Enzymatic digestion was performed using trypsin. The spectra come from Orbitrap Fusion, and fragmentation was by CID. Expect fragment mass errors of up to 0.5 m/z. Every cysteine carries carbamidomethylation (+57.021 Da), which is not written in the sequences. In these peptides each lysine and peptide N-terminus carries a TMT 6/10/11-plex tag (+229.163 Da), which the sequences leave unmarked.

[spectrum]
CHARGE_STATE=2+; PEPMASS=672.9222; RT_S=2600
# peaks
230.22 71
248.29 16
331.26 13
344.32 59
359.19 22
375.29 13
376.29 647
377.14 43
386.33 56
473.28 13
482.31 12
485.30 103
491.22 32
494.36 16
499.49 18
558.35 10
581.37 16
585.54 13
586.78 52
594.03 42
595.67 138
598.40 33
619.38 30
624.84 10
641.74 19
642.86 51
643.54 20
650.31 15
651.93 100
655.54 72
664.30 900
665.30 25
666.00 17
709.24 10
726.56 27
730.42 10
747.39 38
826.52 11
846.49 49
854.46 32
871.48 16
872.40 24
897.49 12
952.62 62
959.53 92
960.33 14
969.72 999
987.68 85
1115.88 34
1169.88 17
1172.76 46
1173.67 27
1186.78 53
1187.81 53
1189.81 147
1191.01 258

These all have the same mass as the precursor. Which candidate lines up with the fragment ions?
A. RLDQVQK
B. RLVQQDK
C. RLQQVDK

Candidate B: RLVQQDK. Matching b and y ions: 7 for A, 13 for B and 9 for C.

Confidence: very high
Matched peaks:
- y1-NH3, 359.19
- y1, 376.29
- y1 isotope, 377.14
- b1, 386.33
- b6 2+, 485.30
- y2, 491.22
- b3, 598.40
- y3, 619.38
- precursor-H2O 2+, 664.30
- b4, 726.56
- y4, 747.39
- y5, 846.49
- b5, 854.46
- b6-NH3, 952.62
- y6, 959.53
- b6, 969.72